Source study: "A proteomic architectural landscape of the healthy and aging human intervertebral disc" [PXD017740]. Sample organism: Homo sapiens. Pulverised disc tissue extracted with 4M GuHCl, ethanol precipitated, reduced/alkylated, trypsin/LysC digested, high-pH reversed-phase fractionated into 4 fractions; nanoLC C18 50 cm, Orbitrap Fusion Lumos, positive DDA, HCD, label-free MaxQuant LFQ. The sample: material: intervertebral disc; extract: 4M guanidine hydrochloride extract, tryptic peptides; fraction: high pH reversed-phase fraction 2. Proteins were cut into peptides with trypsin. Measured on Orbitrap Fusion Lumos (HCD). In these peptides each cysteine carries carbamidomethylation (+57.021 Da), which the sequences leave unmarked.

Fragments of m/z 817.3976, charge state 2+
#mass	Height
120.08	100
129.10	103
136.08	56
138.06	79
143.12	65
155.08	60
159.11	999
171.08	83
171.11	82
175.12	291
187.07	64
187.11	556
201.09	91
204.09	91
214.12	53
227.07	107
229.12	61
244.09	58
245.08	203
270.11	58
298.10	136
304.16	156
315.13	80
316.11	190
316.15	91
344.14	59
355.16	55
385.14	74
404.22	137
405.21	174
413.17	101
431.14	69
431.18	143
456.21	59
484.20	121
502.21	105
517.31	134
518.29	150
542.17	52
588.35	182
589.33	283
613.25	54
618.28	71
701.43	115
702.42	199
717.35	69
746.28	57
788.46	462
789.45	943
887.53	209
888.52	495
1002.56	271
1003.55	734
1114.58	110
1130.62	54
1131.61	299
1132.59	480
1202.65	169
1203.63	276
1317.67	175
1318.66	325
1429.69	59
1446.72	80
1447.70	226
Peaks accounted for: y1 = 175.12, y2 = 304.16, y3 = 405.21, y4 = 518.29, y5 = 589.33, y6 = 702.42, y7 = 789.45, y8 = 888.52, y9 = 1003.55, y10 = 1132.59, y11 = 1203.63, y12 = 1318.66, y13 = 1447.70, b2 = 187.11, b3 = 316.15, b4 = 431.18, b5 = 502.21, b7 = 746.28, y10-H2O = 1114.58, y13-H2O = 1429.69, b4-H2O = 413.17, b5-H2O = 484.20, b6-H2O = 613.25, a2 = 159.11, internal DA = 187.07, internal AQ[Deamidated] = 201.09, internal ED-H2O = 227.07, internal VE = 229.12, internal ED = 245.08, internal EDA-H2O = 298.10, internal EDA = 316.11, internal VED = 344.14, internal DAQ[Deamidated]D = 431.14
Best hit: SVEDAQ[Deamidated]DVSLALTQ[Deamidated]R 0.99
PTMs: deamidation on Q6 and deamidation on Q14
Formula: C67H112N18O29
Backbone bonds with an ion: 13 of 14
Source protein: Collagen alpha-3(VI) chain (COL6A3, P12111)
Position in protein: 1755-1769
Species: Homo sapiens
Neutral mass: 1632.781 Da